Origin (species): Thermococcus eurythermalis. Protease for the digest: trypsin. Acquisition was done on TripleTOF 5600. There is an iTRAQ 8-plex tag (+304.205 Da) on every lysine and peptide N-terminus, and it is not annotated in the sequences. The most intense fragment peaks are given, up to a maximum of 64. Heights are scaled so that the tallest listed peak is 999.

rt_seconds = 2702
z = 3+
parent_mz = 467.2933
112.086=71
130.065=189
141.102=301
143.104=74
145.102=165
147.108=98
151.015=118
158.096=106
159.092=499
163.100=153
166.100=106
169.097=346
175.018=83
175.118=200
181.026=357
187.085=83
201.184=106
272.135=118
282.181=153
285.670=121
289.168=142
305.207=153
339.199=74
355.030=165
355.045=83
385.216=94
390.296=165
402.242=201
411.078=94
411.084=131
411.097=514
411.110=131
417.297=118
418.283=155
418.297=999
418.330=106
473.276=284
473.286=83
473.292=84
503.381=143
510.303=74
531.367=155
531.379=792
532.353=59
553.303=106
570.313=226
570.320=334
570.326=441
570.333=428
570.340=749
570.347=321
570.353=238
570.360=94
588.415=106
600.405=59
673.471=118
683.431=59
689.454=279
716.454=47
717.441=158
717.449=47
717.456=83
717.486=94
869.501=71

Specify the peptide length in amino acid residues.
10 residues.

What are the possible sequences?
LLWIPALGGR
Probability: 99%

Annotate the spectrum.
175.118 is y1, 402.242 is y4, 473.286 is y5, 570.333 is y6, 285.670 is y6++, 683.431 is y7, 869.501 is y8, 418.297 is b1, 531.379 is b2, 717.456 is b3, 272.135 is y3-NH3, 385.216 is y4-NH3, 553.303 is y6-NH3, 390.296 is a1, 503.381 is a2, 689.454 is a3, 282.181 is int(IPA), 339.199 is int(PALG), 510.303 is int(LWIP), 112.086 is Imm-R-NH3, 159.092 is Imm-W

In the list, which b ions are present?
b1, b2 and b3.

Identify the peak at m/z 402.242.
What appears at m/z 402.242 is y4, namely the last 4 residues (LGGR), charge 1+.

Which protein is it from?
DUF4855 domain-containing protein (TEU_11405, A0A097QWN1), residues 165 to 174.